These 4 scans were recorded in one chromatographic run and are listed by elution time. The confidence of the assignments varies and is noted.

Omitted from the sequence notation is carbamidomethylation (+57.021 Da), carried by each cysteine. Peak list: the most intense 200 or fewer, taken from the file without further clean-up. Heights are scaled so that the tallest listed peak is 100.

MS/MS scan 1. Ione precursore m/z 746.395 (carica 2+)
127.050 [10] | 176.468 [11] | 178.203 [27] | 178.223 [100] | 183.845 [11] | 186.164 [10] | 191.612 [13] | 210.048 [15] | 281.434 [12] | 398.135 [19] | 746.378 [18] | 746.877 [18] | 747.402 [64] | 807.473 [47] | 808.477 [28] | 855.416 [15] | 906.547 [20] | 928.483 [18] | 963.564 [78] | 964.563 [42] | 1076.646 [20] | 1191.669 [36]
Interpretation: N[Deamidated]GQDLGVAFK[GG]ISK
Estimated confidence: good
From protein: Heterogeneous nuclear ribonucleoprotein U (HNRNPU, Q00839); Location: 424-436; Species: Homo sapiens
Fragment assignments:
b4-H2O 398.135
y6 807.473
y6 13C 808.477
y7 906.547
y8 963.564
y8 13C 964.563
y9 1076.646
y10 1191.669

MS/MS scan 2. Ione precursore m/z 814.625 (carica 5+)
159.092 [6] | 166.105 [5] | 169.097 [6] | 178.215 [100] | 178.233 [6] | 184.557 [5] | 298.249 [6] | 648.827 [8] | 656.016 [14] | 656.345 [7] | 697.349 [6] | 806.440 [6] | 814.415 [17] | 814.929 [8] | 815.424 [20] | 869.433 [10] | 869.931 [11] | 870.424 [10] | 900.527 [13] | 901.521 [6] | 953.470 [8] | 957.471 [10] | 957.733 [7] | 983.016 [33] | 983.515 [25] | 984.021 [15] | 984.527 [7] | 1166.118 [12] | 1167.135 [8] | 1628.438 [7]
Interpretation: KINNAHTIGCNAVSWAPAVVPGSLIDHPSGQK[GG]PNYIK at M+1
Estimated confidence: tentative
Close rivals: KINNAHTIGCNAVSWAPAVVPGSLIDHPSGQKPNYIK[GG] at M+1, speculative
Localization is not certain.
Fragment assignments (top candidate):
imm. W 159.092
b13^2 697.349
b16^2 869.433
b16^2 13C 869.931
b18^2 953.470
y17^2 983.016
y17^2 13C 983.515
y17^2 13C2 984.021
y17^2 13C3 984.527
y21^2 1166.118

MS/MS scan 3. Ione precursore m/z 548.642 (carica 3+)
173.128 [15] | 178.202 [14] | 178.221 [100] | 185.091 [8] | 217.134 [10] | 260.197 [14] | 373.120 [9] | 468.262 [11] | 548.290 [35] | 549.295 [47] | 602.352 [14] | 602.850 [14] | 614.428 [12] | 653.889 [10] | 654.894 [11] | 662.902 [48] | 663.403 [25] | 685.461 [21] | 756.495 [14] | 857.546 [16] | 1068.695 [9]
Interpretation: N[Deamidated]GFPK[GG]QTAAQLILK
Estimated confidence: good
From protein: Core histone macro-H2A.1 (MACROH2A1, O75367); Location: 316-329; Species: Homo sapiens
Fragment assignments:
y2 260.197
y5 614.428
y11-H2O^2 653.889
y11^2 662.902
y11^2 13C 663.403
y6 685.461
y7 756.495
y8 857.546

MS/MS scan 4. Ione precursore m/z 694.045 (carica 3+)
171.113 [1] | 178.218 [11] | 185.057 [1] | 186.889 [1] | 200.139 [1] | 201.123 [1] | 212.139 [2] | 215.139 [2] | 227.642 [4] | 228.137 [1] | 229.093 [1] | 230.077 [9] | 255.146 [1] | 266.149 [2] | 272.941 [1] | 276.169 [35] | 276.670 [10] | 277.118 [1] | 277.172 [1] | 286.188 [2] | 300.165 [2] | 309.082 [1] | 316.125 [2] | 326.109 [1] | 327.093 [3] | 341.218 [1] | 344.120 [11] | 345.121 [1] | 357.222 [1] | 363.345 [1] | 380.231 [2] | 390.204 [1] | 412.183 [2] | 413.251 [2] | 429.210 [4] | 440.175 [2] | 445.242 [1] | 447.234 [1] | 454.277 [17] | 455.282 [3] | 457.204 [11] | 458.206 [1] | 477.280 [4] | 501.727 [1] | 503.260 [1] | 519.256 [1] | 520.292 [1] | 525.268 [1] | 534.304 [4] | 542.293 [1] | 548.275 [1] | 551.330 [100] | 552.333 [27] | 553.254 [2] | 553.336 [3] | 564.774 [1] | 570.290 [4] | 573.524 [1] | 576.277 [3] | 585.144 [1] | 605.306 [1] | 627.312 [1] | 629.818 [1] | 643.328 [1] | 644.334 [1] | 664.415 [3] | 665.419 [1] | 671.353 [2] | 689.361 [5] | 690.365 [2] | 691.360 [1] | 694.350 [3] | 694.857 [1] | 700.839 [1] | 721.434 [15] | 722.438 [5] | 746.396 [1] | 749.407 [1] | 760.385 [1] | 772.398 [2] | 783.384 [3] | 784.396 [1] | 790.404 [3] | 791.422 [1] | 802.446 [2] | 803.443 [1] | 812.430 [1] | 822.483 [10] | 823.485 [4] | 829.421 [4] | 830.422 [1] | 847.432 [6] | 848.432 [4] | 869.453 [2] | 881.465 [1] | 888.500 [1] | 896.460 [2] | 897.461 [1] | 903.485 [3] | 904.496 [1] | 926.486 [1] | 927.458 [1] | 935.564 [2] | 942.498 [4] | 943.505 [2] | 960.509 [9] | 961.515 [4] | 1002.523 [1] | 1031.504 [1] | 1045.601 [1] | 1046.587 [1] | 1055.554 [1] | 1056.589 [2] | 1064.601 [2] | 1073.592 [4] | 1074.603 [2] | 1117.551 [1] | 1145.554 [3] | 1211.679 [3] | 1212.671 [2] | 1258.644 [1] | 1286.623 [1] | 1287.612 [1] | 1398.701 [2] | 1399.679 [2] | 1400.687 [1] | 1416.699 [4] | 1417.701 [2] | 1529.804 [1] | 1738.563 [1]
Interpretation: unassigned

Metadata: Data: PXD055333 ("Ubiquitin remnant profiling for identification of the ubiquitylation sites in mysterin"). Species: Homo sapiens. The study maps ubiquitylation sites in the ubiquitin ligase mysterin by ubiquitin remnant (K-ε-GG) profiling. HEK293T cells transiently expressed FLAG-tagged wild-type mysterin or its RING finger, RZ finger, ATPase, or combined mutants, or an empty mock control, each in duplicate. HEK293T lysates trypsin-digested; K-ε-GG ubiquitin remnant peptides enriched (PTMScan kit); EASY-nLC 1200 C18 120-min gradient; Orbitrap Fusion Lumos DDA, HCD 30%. Conditions of this sample: strain: HEK293T; material: cells; genotype: mysterin ATPase mutant (K2426A/K2775A) overexpression; extract: K-ε-GG ubiquitin remnant peptide enrichment. Protein cleavage by trypsin. Acquisition details: instrument Orbitrap Fusion Lumos, fragmentation HCD.